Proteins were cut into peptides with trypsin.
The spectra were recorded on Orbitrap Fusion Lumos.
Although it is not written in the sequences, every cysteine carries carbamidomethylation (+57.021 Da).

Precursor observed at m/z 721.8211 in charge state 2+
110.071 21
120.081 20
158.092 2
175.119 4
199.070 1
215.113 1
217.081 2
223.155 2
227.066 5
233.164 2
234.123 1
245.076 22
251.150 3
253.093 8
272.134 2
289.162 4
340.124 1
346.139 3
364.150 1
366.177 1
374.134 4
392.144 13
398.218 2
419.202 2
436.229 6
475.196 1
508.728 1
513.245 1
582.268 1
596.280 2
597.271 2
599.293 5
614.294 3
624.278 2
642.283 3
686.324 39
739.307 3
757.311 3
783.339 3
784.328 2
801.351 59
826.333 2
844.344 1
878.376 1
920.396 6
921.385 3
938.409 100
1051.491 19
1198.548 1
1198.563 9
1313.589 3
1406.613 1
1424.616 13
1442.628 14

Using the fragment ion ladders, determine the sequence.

From precursor m/z 721.8211 and charge 2+, the neutral mass comes to 1441.628 Da.

For the y series, read from the C-terminus and start from water plus a proton (19.018):
y1 175.119: +156.101 = R
y ion 289.162: +114.043 = perhaps N, or G + G
y ion 436.229: +147.067 = F
y ion 599.293: +163.064 = Y
y ion 686.324: +87.031 = S
y ion 801.351: +115.027 = D
y ion 938.409: +137.058 = H
y ion 1051.491: +113.082 = L/I
y ion 1198.563: +147.072 = F
y ion 1313.589: +115.026 = D
Last y ion to whole peptide (MH+): 129.05 = E

b ions in order from the N-terminus, measured from a proton (1.007):
b2 245.076: +244.069 = a gap that fits D + E, or M(+15.99) + P (order open)
b3 392.144: +147.068 = F
b5 642.283: +250.139 = a gap that fits H + L/I (order open)
b6 757.311: +115.028 = D
b7 844.344: +87.033 = S

That gives EDFLHDSYF[114.043 Da]R; these steps do not settle the rest. Read L as L or I.

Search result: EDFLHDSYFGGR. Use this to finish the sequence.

114.043 Da is GG, whose residues add up to 114.043.
The peptide's calculated mass is 1441.626 Da.

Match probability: 99%
Peak annotations: y1 (175.119) | y3 (289.162) | y4 (436.229) | y5 (599.293) | y6 (686.324) | y7 (801.351) | y8 (938.409) | y9 (1051.491) | y10 (1198.563) | y11 (1313.589) | b2 (245.076) | b3 (392.144) | b5 (642.283) | b6 (757.311) | b7 (844.344) | y1-NH3 (158.092) | y2-NH3 (215.113) | y3-NH3 (272.134) | y4-NH3 (419.202) | y5-NH3 (582.268) | y7-H2O (783.339) | y7-NH3 (784.328) | y8-H2O (920.396) | y8-NH3 (921.385) | b2-H2O (227.066) | b3-H2O (374.134) | b5-H2O (624.278) | b6-H2O (739.307) | b7-H2O (826.333) | a2 (217.081) | a3 (364.150) | a5 (614.294) | parent (1442.628) | internal LH-CO (223.155) | internal LH (251.150) | internal HD (253.093) | internal HDS (340.124) | internal LHD (366.177) | internal FLH (398.218) | internal DFLH (513.245) | imm(H) (110.071) | imm(F) (120.081)